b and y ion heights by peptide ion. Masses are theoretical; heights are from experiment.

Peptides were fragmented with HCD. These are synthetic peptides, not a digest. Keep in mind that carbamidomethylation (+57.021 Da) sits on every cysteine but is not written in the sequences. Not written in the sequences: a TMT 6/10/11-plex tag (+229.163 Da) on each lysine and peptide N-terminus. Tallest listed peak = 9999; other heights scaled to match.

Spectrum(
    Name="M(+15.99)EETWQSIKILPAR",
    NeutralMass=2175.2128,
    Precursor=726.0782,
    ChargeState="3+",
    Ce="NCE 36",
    mz=[175.119, 246.156, 343.209, 377.206, 456.293, 463.821, 506.248, 520.363, 563.879, 569.377, 627.908, 635.291, 720.948, 736.339, 771.472, 804.429, 835.993, 860.971, 900.514, 917.513, 922.418, 926.635, 1001.558, 1039.719, 1126.751, 1137.508, 1254.810, 1440.889, 1541.937, 1800.022],
    intensity=[9999, 606, 6967, 909, 3635, 1515, 606, 1515, 2727, 3029, 1817, 1212, 3332, 2424, 3332, 2727, 3029, 1515, 5151, 1212, 909, 2727, 1212, 1212, 3635, 303, 2121, 909, 606, 1212],
    annotation=["y(1)", "y(2)", "y(3)", "b(1)", "y(4)", "y(6)²⁺", "b(2)", "y(7)²⁺", "y(8)²⁺", "y(5)", "y(9)²⁺", "b(3)", "y(10)²⁺", "b(4)", "y(11)²⁺", "b(9)²⁺", "y(12)²⁺", "b(10)²⁺", "y(13)²⁺", "b(11)²⁺", "b(5)", "y(6)", "b(13)²⁺", "y(7)", "y(8)", "b(7)", "y(9)", "y(10)", "y(11)", "y(13)"]
)

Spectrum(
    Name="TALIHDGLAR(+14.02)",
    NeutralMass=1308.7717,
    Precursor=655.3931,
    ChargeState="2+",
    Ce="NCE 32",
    mz=[189.135, 260.172, 331.218, 383.245, 402.255, 430.277, 440.758, 469.269, 515.339, 525.811, 545.304, 561.329, 628.423, 682.363, 765.482, 795.447, 880.509, 908.531, 937.530, 979.568, 1050.615, 1121.652],
    intensity=[3601, 300, 1700, 400, 1700, 9999, 800, 2700, 3300, 1899, 700, 1999, 2900, 1999, 700, 1500, 5097, 1000, 200, 1500, 600, 900],
    annotation=["y(1)", "y(2)", "b(1)", "b(5)²⁺", "b(2)", "y(4)", "b(6)²⁺", "b(7)²⁺", "b(3)", "b(8)²⁺", "y(5)", "b(9)²⁺", "b(4)", "y(6)", "b(5)", "y(7)", "b(6)", "y(8)", "b(7)", "y(9)", "b(8)", "b(9)"]
)

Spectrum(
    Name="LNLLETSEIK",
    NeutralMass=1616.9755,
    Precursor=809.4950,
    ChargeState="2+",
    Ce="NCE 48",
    mz=[343.254, 376.276, 457.297, 489.360, 570.381, 618.402, 683.465, 705.434, 806.482, 812.508, 913.556, 935.525, 1000.588, 1048.609],
    intensity=[6699, 4199, 9999, 1500, 3200, 300, 1200, 400, 300, 800, 200, 100, 100, 100],
    annotation=["b(1)", "y(1)", "b(2)", "y(2)", "b(3)", "y(3)", "b(4)", "y(4)", "y(5)", "b(5)", "b(6)", "y(6)", "b(7)", "y(7)"]
)

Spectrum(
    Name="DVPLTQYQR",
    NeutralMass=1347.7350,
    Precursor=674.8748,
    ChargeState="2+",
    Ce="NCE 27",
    mz=[175.119, 303.178, 345.197, 444.266, 453.246, 466.241, 541.318, 594.299, 654.402, 695.347, 755.450, 808.431, 883.509, 905.484, 1004.552, 1046.572, 1174.631],
    intensity=[3401, 300, 7402, 8197, 300, 500, 400, 400, 2400, 700, 1400, 400, 2900, 9999, 4699, 1500, 1600],
    annotation=["y(1)", "y(2)", "b(1)", "b(2)", "y(7)²⁺", "y(3)", "b(3)", "y(4)", "b(4)", "y(5)", "b(5)", "y(6)", "b(6)", "y(7)", "y(8)", "b(7)", "b(8)"]
)

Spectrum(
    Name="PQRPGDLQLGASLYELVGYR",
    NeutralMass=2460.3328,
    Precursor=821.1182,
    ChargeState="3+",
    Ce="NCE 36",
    mz=[175.119, 306.195, 395.204, 440.746, 455.282, 494.272, 497.288, 561.317, 607.356, 617.859, 646.370, 681.888, 725.404, 736.399, 781.946, 863.478, 880.484, 899.462, 927.999, 984.541, 1012.546, 1099.578, 1121.626, 1144.118, 1170.615, 1227.637, 1340.721, 1581.864],
    intensity=[3501, 1200, 1300, 9999, 600, 1000, 900, 4699, 2400, 2900, 2900, 2500, 4199, 2099, 2700, 3798, 1100, 3100, 5297, 2500, 1600, 3300, 2300, 1500, 1600, 5898, 2700, 2099],
    annotation=["y(1)", "b(3)²⁺", "y(3)", "b(6)²⁺", "b(2)", "y(4)", "b(7)²⁺", "b(8)²⁺", "y(5)", "b(9)²⁺", "b(10)²⁺", "b(11)²⁺", "b(12)²⁺", "y(6)", "b(13)²⁺", "b(14)²⁺", "b(6)", "y(7)", "b(15)²⁺", "b(16)²⁺", "y(8)", "y(9)", "b(8)", "b(19)²⁺", "y(10)", "y(11)", "y(12)", "y(14)"]
)

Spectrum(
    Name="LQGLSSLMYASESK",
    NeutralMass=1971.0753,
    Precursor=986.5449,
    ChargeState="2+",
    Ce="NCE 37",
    mz=[343.254, 376.276, 463.308, 471.313, 528.334, 592.350, 641.418, 679.382, 728.450, 750.419, 815.482, 913.483, 928.567, 1044.523, 1059.607, 1157.607, 1222.670, 1244.639, 1293.707, 1331.671, 1380.740, 1444.755, 1501.777, 1509.782, 1596.814, 1629.836],
    intensity=[9999, 7099, 6899, 5400, 4699, 1899, 3899, 4799, 3200, 4499, 3999, 4299, 3798, 3300, 3701, 1200, 1999, 1400, 1500, 2199, 700, 400, 1500, 600, 400, 1000],
    annotation=["b(1)", "y(1)", "y(2)", "b(2)", "b(3)", "y(3)", "b(4)", "y(4)", "b(5)", "y(5)", "b(6)", "y(6)", "b(7)", "y(7)", "b(8)", "y(8)", "b(9)", "y(9)", "b(10)", "y(10)", "b(11)", "y(11)", "y(12)", "b(12)", "b(13)", "y(13)"]
)

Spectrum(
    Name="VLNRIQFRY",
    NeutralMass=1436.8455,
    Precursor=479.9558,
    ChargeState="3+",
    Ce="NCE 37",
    mz=[182.081, 329.239, 338.182, 356.737, 413.279, 442.323, 477.308, 485.251, 550.843, 555.314, 556.366, 613.309, 726.393, 953.609],
    intensity=[1899, 9101, 1300, 5698, 1899, 8100, 7001, 4299, 5097, 1700, 4299, 9999, 6899, 500],
    annotation=["y(1)", "b(1)", "y(2)", "b(4)²⁺", "b(5)²⁺", "b(2)", "b(6)²⁺", "y(3)", "b(7)²⁺", "y(8)²⁺", "b(3)", "y(4)", "y(5)", "b(6)"]
)

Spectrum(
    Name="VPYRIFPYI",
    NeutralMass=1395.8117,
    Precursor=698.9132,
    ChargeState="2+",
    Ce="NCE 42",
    mz=[132.102, 295.165, 329.239, 373.232, 392.218, 426.291, 429.774, 503.308, 539.286, 551.834, 589.355, 633.366, 745.456, 808.472, 971.535, 1005.608, 1068.588],
    intensity=[200, 1999, 9999, 4099, 2099, 400, 500, 600, 900, 600, 1200, 400, 300, 300, 300, 300, 5000],
    annotation=["y(1)", "y(2)", "b(1)", "b(4)²⁺", "y(3)", "b(2)", "b(5)²⁺", "b(6)²⁺", "y(4)", "b(7)²⁺", "b(3)", "b(8)²⁺", "b(4)", "y(6)", "y(7)", "b(6)", "y(8)"]
)

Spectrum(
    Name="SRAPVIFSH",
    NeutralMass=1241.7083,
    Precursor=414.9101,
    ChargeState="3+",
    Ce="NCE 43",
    mz=[156.077, 237.155, 243.109, 272.674, 317.202, 321.200, 370.734, 390.177, 427.276, 473.303, 500.811, 544.340, 641.393, 740.462, 853.546],
    intensity=[9999, 2400, 1800, 800, 800, 1600, 3100, 400, 1100, 600, 200, 200, 400, 1700, 400],
    annotation=["y(1)", "b(2)²⁺", "y(2)", "b(3)²⁺", "b(1)", "b(4)²⁺", "b(5)²⁺", "y(3)", "b(6)²⁺", "b(2)", "b(7)²⁺", "b(3)", "b(4)", "b(5)", "b(6)"]
)